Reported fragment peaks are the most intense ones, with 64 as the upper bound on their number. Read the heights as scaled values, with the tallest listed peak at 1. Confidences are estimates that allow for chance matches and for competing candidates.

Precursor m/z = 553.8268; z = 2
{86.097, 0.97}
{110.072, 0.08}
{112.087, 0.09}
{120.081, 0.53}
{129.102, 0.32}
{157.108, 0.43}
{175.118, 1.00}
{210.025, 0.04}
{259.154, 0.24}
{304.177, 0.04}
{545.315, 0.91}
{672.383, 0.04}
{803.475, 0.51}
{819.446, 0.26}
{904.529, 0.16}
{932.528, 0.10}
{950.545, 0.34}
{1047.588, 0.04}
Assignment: RFPVATFIR
Confidence: confident, 99%
Modified residues: none | Formula: C53H83N15O11 | Bonds covered: 5 of 8 | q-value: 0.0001 | Protein match: Phenylalanine-4-hydroxylase (phhA, Q88EH3) | Taxon: Pseudomonas putida
Assignments: 86.097 [Imm-L/I], 112.087 [Imm-R-NH3], 120.081 [Imm-F], 157.108 [y1-H2O], 175.118 [y1], 304.177 [b2], 545.315 [precursor-NH3^2+], 672.383 [b6], 803.475 [y7], 819.446 [b7], 932.528 [b8], 950.545 [y8]

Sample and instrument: This one is from Pseudomonas putida KT2440. Sample details: strain: PaW85 (KT2440 isogenic); material: whole cells; genotype: rluA deletion; medium: M9 glucose + casamino acids; time: mid-log phase. Enzyme used for proteolysis: trypsin. Instrument | LTQ Orbitrap XL.